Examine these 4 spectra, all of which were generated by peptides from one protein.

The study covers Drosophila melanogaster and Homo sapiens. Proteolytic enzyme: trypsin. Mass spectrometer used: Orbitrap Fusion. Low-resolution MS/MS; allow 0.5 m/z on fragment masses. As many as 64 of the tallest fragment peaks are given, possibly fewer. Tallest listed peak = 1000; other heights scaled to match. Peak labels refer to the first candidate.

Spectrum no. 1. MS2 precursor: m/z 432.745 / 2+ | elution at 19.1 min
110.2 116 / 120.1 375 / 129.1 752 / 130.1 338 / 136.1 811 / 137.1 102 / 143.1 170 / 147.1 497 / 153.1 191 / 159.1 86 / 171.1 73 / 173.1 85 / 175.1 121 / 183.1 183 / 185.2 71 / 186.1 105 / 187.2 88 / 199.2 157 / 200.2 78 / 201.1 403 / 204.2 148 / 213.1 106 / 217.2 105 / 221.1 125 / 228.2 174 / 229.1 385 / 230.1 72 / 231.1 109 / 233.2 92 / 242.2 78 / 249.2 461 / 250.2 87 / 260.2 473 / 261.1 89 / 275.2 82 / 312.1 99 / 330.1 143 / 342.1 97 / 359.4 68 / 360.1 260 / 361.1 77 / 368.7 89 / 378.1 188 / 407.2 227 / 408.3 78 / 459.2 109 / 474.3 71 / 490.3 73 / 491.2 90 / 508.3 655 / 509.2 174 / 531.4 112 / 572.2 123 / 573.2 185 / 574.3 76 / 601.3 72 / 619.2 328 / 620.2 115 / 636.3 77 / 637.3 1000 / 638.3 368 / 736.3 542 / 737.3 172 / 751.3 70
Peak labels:
y1+ +K 147.1
y2+ +L 260.2
y3+ +F 407.2
y4+ +T 508.3
y5+ +E 637.3
y6+ +V 736.3
y6++ 368.7
b2+ +GA 129.1
b3+ +V 228.2
y2-H2O+ 242.2
y4-H2O+ 490.3
y4-NH3+ 491.2
immonium F 120.1
y3+ isotope 408.3
y4+ isotope 509.2
y5+ isotope 638.3
y6+ isotope 737.3
Sequence: GAVETFLK (confidence 0.99)

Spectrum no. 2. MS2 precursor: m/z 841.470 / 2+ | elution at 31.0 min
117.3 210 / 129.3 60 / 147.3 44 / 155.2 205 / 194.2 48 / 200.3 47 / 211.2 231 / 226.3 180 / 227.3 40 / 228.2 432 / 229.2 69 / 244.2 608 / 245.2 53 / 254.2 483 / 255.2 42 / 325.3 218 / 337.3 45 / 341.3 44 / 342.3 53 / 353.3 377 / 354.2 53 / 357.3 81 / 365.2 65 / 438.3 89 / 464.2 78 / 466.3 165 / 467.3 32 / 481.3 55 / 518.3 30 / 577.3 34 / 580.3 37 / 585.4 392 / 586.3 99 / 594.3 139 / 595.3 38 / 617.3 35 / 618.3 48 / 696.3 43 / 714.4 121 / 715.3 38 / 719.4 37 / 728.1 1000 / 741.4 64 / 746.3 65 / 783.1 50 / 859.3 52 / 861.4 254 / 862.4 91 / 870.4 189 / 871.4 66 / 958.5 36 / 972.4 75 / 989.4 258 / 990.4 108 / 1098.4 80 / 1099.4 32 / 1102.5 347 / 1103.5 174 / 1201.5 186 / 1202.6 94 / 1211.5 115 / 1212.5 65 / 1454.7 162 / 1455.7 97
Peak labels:
y1+ +K 147.3
y2+ +P 244.2
y3+ +L 357.3
y5+ +PM 585.4
y6+ +E 714.4
y7+ +F 861.4
y8+ +Q 989.4
y9+ +L 1102.5
y10+ +V 1201.5
y13+ +PGV 1454.7
y13++ 728.1
b2+ +VQ 228.2
b3+ +P 325.3
b5+ +GV 481.3
b6+ +V 580.3
y6-H2O+ 696.3
y8-NH3+ 972.4
b2-NH3+ 211.2
b4-NH3+ 365.2
b5-NH3+ 464.2
a2+ 200.3
y5+ isotope 586.3
y6+ isotope 715.3
y7+ isotope 862.4
y8+ isotope 990.4
y9+ isotope 1103.5
y10+ isotope 1202.6
y13+ isotope 1455.7
Sequence: VQPGVVLQFEPMLPK (confidence 0.99)

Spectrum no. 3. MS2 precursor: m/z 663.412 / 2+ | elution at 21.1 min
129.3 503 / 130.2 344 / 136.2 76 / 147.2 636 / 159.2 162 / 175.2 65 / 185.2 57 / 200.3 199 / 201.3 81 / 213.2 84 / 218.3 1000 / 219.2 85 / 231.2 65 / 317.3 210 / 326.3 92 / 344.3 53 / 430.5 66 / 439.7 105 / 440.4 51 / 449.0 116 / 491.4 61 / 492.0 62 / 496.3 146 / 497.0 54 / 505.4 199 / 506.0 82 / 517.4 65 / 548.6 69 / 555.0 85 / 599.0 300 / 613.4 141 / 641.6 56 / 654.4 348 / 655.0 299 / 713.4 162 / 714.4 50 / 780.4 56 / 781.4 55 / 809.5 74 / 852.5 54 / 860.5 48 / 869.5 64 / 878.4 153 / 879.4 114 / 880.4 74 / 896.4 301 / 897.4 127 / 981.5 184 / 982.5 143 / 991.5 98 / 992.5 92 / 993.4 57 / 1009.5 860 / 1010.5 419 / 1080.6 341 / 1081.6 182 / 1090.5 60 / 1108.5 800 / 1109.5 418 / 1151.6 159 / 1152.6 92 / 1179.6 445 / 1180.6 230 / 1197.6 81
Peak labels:
y1+ +K 147.2
y2+ +A 218.3
y3+ +V 317.3
y4+ +L 430.5
y5+ +S 517.4
y7+ +PV 713.4
y8+ +R 869.5
y9++ +L 492.0
y10++ +L 548.6
y11++ +T 599.0
b2+ +ET 231.2
b3+ +L 344.3
b5+ +LR 613.4
b7+ +PV 809.5
b8+ +S 896.4
b9+ +L 1009.5
b9++ 505.4
b10+ +V 1108.5
b10++ 555.0
b11+ +A 1179.6
y1-H2O+ 129.3
y8-NH3+ 852.5
b2-H2O+ 213.2
b3-H2O+ 326.3
b8-H2O+ 878.4
b9-H2O+ 991.5
b10-H2O+ 1090.5
a9+ 981.5
a11+ 1151.6
prec-H2O++ 654.4
y7+ isotope 714.4
b8+ isotope 897.4
b9+ isotope 1010.5
b10+ isotope 1109.5
b11+ isotope 1180.6
Sequence: ETLLRPVSLVAK (confidence 0.99)

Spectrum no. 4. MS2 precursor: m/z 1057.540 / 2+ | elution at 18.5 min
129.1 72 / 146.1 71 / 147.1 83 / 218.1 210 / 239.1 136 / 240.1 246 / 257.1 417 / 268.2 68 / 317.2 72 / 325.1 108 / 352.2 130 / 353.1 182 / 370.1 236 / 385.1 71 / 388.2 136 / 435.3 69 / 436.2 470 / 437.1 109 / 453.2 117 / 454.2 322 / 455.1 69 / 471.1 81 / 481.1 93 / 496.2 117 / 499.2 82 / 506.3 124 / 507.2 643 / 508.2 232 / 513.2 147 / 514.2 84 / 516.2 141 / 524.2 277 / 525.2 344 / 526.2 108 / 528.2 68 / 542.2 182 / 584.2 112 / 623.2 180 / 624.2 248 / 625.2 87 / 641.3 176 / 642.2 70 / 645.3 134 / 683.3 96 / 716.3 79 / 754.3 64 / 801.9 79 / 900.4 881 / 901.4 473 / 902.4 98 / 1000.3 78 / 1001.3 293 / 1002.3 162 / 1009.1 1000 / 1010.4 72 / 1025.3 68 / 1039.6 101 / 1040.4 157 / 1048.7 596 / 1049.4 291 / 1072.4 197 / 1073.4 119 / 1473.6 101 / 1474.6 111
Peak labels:
y1+ +K 147.1
y2+ +A 218.1
y3+ +V 317.2
y4+ +A 388.2
y5+ +Q 516.2
y6+ +E 645.3
y7+ +A 716.3
y9+ +PS 900.4
y10+ +T 1001.3
y11+ +A 1072.4
y15+ 1473.6
b2+ +QQ 257.1
b3+ +L 370.1
b4+ +T 471.1
b5+ +A 542.2
b6+ +V 641.3
y1-H2O+ 129.1
y5-NH3+ 499.2
b2-H2O+ 239.1
b2-NH3+ 240.1
b3-H2O+ 352.2
b3-NH3+ 353.1
b4-H2O+ 453.2
b4-NH3+ 454.2
b5-H2O+ 524.2
b5-NH3+ 525.2
b6-H2O+ 623.2
b6-NH3+ 624.2
b10-NH3+ 1025.3
prec-H2O++ 1048.7
prec-NH3++ 1049.4
b4-NH3+ isotope 455.1
b5-NH3+ isotope 526.2
b6-NH3+ isotope 625.2
b6+ isotope 642.2
y9+ isotope 901.4
y10+ isotope 1002.3
y11+ isotope 1073.4
y15+ isotope 1474.6
Sequence: QQLTAVGTNEATPSAEQAVAK (confidence 0.99)

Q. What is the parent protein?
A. Integrator complex subunit 6 (IntS6, Q9W485, Drosophila melanogaster).

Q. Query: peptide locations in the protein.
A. GAVETFLK (33-40), VQPGVVLQFEPMLPK (229-243), ETLLRPVSLVAK (584-595), QQLTAVGTNEATPSAEQAVAK (1263-1283).

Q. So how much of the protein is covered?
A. The sequence coverage is 56 of 1284 residues, equal to 4%.